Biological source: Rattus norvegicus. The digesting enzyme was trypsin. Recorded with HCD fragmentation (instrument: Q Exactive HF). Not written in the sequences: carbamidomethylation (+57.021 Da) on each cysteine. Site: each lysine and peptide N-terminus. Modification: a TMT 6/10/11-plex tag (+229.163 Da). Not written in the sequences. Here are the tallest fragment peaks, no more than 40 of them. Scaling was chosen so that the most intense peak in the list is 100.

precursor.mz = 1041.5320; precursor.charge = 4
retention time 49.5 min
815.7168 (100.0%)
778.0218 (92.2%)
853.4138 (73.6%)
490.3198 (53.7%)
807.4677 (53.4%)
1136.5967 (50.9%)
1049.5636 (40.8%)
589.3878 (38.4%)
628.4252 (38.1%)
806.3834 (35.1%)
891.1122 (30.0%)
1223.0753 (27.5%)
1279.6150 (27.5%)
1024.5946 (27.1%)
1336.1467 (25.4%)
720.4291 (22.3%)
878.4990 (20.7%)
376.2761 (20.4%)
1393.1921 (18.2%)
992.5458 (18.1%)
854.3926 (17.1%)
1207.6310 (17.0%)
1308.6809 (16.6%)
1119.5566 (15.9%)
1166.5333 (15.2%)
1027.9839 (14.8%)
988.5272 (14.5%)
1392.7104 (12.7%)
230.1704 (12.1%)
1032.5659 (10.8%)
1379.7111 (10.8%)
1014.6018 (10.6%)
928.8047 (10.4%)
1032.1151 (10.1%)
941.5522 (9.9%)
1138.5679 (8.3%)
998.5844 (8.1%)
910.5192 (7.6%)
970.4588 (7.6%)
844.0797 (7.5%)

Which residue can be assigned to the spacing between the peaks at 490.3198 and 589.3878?
For a gap of 99.0680, the match is valine (V), with residue mass 99.0684.

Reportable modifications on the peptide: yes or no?
None.

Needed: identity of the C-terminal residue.
Lysine (K).

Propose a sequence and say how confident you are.
CQFSLAQECLHHAQDYGGLLLLATASGNASMVNK
Estimated confidence: high

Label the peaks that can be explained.
230.1704	tag ion
376.2761	y1
490.3198	y2
589.3878	y3
720.4291	y4
778.0218	b18^3
807.4677	y5
815.7168	b19^3
853.4138	b20^3
878.4990	y6
891.1122	b21^3
928.8047	b22^3
970.4588	b14^2
992.5458	y7
1027.9839	b15^2
1049.5636	y8
1119.5566	b29^3
1136.5967	y9
1166.5333	b18^2
1207.6310	y10
1223.0753	b19^2
1279.6150	b20^2
1308.6809	y11
1336.1467	b21^2
1379.7111	y12
1392.7104	b22^2

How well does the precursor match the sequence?
The theoretical m/z is 1041.5274, which gives an error of +4.4 ppm.

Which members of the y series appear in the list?
y1, y2, y3, y4, y5, y6, y7, y8, y9, y10, y11 and y12.